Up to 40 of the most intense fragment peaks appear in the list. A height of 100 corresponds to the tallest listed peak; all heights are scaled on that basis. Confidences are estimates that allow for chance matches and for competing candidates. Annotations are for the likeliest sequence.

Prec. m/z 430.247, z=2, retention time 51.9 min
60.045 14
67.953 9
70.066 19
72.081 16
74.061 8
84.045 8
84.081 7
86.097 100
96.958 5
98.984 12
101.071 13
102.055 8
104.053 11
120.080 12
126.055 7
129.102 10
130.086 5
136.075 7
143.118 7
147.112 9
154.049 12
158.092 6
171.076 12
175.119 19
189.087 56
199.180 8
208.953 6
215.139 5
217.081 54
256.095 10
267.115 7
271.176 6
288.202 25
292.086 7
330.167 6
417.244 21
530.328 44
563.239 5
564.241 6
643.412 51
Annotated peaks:
- 175.119: y1 +R
- 288.202: y2 +L
- 417.244: y3 +Q[Deamidated]
- 530.328: y4 +L
- 643.412: y5 +L
- 217.081: b2 +SQ[Deamidated]
- 330.167: b3 +L
- 158.092: y1-NH3
- 271.176: y2-NH3
- 60.045: a1
- 189.087: a2
- 86.097: immonium L/I
Leading candidate: SQ[Deamidated]LLQ[Deamidated]LR
Estimated probability: 98%
Runners-up: -
Chemical formula: C37H66N10O13; From protein: Envoplakin (EVPL, Q92817); Taxon: Homo sapiens; Observed mass: 858.479 Da; Order taken from the database: S1-Q2

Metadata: Source species: Homo sapiens. Protease for the digest: trypsin. Instrument: Q Exactive (fragmentation by HCD).